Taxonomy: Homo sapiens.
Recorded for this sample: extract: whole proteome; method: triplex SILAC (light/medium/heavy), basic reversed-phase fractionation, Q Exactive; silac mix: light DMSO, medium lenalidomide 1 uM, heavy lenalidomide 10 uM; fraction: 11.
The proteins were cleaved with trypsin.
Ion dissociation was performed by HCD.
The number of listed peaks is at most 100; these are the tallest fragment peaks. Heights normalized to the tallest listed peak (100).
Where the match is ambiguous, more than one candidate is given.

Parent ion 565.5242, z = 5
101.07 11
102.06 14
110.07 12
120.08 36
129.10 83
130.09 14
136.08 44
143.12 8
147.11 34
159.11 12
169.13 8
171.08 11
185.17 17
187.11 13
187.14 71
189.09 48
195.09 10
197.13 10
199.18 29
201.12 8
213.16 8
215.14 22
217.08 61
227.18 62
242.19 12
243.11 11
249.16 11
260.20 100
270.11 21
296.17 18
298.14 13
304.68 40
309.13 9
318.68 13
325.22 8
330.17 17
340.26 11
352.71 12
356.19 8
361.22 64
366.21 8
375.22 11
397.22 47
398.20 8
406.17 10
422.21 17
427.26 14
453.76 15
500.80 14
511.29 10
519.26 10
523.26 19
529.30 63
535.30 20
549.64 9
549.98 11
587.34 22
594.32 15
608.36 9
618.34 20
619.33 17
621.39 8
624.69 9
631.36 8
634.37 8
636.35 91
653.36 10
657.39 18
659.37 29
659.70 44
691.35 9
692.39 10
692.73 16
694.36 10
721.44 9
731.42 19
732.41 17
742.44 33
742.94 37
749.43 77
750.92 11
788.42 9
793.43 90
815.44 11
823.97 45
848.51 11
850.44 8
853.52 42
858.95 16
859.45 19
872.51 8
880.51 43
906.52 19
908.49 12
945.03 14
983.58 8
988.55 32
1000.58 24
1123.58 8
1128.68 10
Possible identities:
1. TLGHNLLVSELYNQLKFPVKPGDLK 0.99
Modified residues: none; Formula: C131H211N33O36; Calculated mass: 2822.5695 Da; Precursor error: +5.4 ppm; Protein: Cullin-4A (CUL4A, Q13619); Position in protein: 709-733; Measured neutral mass: 2822.585 Da
Peak annotations:
ion	m/z
imm. Q	101.07
imm. E	102.06
imm. H	110.07
imm. F	120.08
y_1-H2O	129.10
y_1-NH3	130.09
imm. Y	136.08
y_1	147.11
int(VS-CO)	159.11
int(LV-CO)	185.17
int(VS)	187.11
a_2	187.14
int(SE-CO)	189.09
int(GH)	195.09
b_2-H2O	197.13
int(LL-CO)	199.18
int(LV)	213.16
b_2	215.14
int(SE)	217.08
int(LL)	227.18
y_2-H2O	242.19
int(NQ)	243.11
y_2	260.20
int(PGD)	270.11
int(GHN)	309.13
b_6^2	318.68
int(PVK)	325.22
int(SEL)	330.17
int(NQL)	356.19
b_7-H2O^2	366.21
int(KPGD)	398.20
int(YNQ)	406.17
int(LGHN)	422.21
y_8^2	427.26
y_9^2	500.80
y_5-H2O	511.29
int(LYNQ)	519.26
b_5	523.26
y_5	529.30
y_14^3	549.64
y_14^3 M+1	549.98
y_15^3	587.34
int(PVKPGD)	594.32
b_6-H2O	618.34
y_11^2	621.39
b_6	636.35
y_6	657.39
y_17^3	659.37
y_17^3 M+1	659.70
y_18^3	692.39
y_18^3 M+1	692.73
b_7-H2O	731.42
y_13^2	742.44
y_13^2 M+1	742.94
b_7	749.43
y_14^2	823.97
y_8	853.52
y_15^2	880.51
y_16^2	945.03
y_17^2	988.55
y_9	1000.58
y_10	1128.68